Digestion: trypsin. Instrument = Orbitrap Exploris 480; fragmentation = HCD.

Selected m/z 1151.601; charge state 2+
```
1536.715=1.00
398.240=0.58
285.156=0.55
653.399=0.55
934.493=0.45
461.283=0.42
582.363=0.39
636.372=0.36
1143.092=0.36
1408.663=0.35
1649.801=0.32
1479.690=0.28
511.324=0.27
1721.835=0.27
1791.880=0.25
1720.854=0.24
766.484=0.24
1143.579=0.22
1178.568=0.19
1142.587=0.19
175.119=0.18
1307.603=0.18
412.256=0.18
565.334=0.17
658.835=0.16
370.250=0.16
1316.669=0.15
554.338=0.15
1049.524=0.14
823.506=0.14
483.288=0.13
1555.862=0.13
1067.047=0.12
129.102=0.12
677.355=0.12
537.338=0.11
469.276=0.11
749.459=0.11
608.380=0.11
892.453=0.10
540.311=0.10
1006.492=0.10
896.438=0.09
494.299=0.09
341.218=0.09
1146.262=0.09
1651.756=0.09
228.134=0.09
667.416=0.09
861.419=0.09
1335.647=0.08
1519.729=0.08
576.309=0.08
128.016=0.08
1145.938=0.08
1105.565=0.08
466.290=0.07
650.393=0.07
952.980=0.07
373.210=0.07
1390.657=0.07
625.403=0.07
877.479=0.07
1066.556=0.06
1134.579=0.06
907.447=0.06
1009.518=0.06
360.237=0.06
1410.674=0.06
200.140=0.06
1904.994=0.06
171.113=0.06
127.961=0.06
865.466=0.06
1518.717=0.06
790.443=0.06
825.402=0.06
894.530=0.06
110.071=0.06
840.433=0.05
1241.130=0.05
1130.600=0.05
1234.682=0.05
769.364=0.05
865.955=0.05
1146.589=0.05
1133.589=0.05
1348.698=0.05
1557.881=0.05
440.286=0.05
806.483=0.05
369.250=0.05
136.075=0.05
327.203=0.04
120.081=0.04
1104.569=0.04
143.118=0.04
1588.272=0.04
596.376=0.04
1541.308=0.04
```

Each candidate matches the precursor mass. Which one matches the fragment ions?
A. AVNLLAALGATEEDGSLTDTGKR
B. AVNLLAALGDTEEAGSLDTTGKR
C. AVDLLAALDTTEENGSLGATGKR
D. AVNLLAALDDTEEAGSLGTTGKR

Final answer: A, AVNLLAALGATEEDGSLTDTGKR.

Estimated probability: 99%
Peaks accounted for:
y(15) 1536.715
b(4) 398.240
b(3) 285.156
b(7) 653.399
y(9) 934.493
y(4) 461.283
b(6) 582.363
b(7)-NH3 636.372
prec-NH3++ 1143.092
y(13) 1408.663
y(16) 1649.801
y(14) 1479.690
b(5) 511.324
y(18) 1791.880
y(17) 1720.854
b(8) 766.484
y(11) 1178.568
prec-H2O++ 1142.587
y(1) 175.119
y(12) 1307.603
internal NLLA 412.256
b(6)-NH3 565.334
y(10) 1049.524
b(9) 823.506
y(6) 677.355
b(8)-NH3 749.459
y(18)++ 896.438
b(5)-NH3 494.299
internal NLL 341.218
internal NL 228.134
y(15)-H2O 13C 1519.729
y(5) 576.309
y(19)++ 952.980
y(13)-H2O 1390.657
a(7) 625.403
y(8) 877.479
y(21)++ 1066.556
y(20)++ 1009.518
y(3) 360.237
internal NL-CO 200.140
b(2) 171.113
y(15)-H2O 1518.717
y(7) 790.443
y(16)++ 825.402
b(10) 894.530
internal VNLL 440.286
b(9)-NH3 806.483
internal LLAA 369.250
internal VNL 327.203
a(2) 143.118